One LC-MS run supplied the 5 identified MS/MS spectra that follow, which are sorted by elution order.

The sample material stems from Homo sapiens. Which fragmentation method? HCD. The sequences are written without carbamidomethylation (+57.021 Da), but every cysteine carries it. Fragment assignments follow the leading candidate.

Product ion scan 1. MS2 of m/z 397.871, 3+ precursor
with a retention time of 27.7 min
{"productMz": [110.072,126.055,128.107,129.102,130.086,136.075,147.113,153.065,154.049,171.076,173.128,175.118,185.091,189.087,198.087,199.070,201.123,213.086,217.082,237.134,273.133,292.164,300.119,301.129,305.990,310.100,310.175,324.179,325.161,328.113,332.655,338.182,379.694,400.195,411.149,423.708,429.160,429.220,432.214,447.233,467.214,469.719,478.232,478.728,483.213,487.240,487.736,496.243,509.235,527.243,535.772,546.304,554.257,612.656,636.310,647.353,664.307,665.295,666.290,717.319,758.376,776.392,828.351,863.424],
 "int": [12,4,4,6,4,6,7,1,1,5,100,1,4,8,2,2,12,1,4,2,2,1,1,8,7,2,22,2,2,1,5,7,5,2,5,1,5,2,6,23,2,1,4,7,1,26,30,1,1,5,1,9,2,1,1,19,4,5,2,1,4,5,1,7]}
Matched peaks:
147.113	y1
310.175	y2
447.233	y3
546.304	y4
647.353	y5
324.179	y5²⁺
776.392	y6
863.424	y7
432.214	y7²⁺
496.243	y8²⁺
201.123	b2
129.102	y1-H2O
130.086	y1-NH3
292.164	y2-H2O
758.376	y6-H2O
379.694	y6-H2O²⁺
487.240	y8-H2O²⁺
487.736	y8-NH3²⁺
527.243	b5-H2O
173.128	a2
189.087	internal SE-CO
199.070	internal SE-H2O
217.082	internal SE
237.134	internal VH
273.133	internal HY-CO
301.129	internal HY
338.182	internal TVH
400.195	internal VHY
110.072	immonium H
136.075	immonium Y
Best hit: SLQSETVHYK
Match probability: 0.99

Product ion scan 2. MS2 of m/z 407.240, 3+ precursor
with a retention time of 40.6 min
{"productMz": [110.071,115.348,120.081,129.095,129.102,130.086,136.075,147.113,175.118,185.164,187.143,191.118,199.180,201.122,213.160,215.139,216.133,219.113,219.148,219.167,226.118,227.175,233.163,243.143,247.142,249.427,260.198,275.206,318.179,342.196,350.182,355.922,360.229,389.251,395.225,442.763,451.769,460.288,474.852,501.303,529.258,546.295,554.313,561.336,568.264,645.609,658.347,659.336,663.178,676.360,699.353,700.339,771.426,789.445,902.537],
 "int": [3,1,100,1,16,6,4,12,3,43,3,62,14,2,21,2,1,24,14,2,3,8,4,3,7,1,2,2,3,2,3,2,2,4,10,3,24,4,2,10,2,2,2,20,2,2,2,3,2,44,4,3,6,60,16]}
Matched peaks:
147.113	y1
275.206	y2
389.251	y3
460.288	y4
561.336	y5
676.360	y6
789.445	y7
395.225	y7²⁺
902.537	y8
451.769	y8²⁺
501.303	y9²⁺
219.113	b2
318.179	b3
129.102	y1-H2O
130.086	y1-NH3
658.347	y6-H2O
659.336	y6-NH3
442.763	y8-H2O²⁺
191.118	a2
185.164	internal VL-CO
199.180	internal LL-CO
213.160	internal VL
219.148	internal FV-CO
227.175	internal LL
243.143	internal NK
247.142	internal FV
360.229	internal FVL
120.081	immonium F
Best hit: AFVLLDTANKK
Match probability: 0.99

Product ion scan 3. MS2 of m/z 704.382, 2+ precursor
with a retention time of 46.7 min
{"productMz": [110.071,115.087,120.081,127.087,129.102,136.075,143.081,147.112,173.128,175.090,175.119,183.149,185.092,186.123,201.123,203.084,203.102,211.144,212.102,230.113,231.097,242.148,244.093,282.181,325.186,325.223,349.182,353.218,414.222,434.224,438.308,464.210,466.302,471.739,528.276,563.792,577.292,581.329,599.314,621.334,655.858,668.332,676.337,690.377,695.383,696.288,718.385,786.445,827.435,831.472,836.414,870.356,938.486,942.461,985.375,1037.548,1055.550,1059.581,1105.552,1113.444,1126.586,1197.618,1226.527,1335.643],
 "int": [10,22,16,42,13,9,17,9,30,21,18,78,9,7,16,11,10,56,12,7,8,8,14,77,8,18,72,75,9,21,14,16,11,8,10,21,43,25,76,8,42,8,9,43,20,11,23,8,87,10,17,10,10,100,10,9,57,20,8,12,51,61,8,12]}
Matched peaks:
175.119	y1
349.182	y3
464.210	y4
577.292	y5
690.377	y6
827.435	y7
414.222	y7²⁺
942.461	y8
471.739	y8²⁺
1055.550	y9
528.276	y9²⁺
1126.586	y10
563.792	y10²⁺
1197.618	y11
599.314	y11²⁺
655.858	y12²⁺
211.144	b2
282.181	b3
353.218	b4
466.302	b5
581.329	b6
718.385	b7
831.472	b8
1059.581	b10
183.149	a2
325.223	a4
438.308	a5
695.383	precursor-H2O²⁺
115.087	internal AA-CO
143.081	internal AA
110.071	immonium H
Best hit: PLAAIDHILDSSR
Match probability: 0.99

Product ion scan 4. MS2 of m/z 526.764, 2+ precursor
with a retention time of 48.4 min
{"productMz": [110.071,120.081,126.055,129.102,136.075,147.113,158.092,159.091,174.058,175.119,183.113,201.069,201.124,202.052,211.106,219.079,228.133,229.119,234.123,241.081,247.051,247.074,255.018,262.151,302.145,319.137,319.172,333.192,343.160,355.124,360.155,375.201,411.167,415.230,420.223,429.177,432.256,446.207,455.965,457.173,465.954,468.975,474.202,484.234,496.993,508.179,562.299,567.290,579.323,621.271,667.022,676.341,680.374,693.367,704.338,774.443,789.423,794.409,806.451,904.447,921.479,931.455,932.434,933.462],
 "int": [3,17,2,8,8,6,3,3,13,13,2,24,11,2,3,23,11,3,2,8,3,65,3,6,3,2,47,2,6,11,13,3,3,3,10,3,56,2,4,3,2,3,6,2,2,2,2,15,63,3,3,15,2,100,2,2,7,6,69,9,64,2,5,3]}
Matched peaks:
175.119	y1
262.151	y2
319.172	y3
432.256	y4
579.323	y5
693.367	y6
806.451	y7
921.479	y8
247.074	b2
360.155	b3
474.202	b4
621.271	b5
158.092	y1-NH3
302.145	y3-NH3
415.230	y4-NH3
562.299	y5-NH3
676.341	y6-NH3
789.423	y7-NH3
904.447	y8-NH3
457.173	b4-NH3
219.079	a2
446.207	a4
201.124	internal DL-CO
228.133	internal LN
229.119	internal DL
343.160	internal DLN
375.201	internal LNF
120.081	immonium F
Best hit: MDLNFLGSR
Match probability: 0.99

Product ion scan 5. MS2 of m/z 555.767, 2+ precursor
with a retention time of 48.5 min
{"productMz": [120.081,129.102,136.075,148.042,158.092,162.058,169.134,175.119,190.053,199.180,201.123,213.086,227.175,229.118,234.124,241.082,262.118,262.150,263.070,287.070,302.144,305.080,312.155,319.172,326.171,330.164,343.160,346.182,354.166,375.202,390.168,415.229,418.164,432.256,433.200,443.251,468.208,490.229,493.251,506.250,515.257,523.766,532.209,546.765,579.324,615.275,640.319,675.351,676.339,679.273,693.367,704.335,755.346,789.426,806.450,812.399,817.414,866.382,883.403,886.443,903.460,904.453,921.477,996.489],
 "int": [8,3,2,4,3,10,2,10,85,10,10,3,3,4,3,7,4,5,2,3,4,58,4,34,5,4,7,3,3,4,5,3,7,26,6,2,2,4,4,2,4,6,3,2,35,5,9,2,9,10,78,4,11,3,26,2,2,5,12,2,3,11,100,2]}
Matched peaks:
175.119	y1
262.150	y2
319.172	y3
432.256	y4
579.324	y5
693.367	y6
806.450	y7
921.477	y8
190.053	b1
305.080	b2
418.164	b3
532.209	b4
679.273	b5
158.092	y1-NH3
302.144	y3-NH3
415.229	y4-NH3
675.351	y6-H2O
676.339	y6-NH3
789.426	y7-NH3
903.460	y8-H2O
904.453	y8-NH3
241.082	b2-CH4SO
287.070	b2-H2O
354.166	b3-CH4SO
468.208	b4-CH4SO
615.275	b5-CH4SO
162.058	a1
390.168	a3
523.766	precursor-CH4SO²⁺
546.765	precursor-H2O²⁺
201.123	internal DL-CO
229.118	internal DL
234.124	internal NF-CO
262.118	internal NF
343.160	internal DLN
375.202	internal LNF
490.229	internal DLNF
120.081	immonium F
Best hit: (+42.01)-M(+15.99)DLNFLGSR
Match probability: 0.99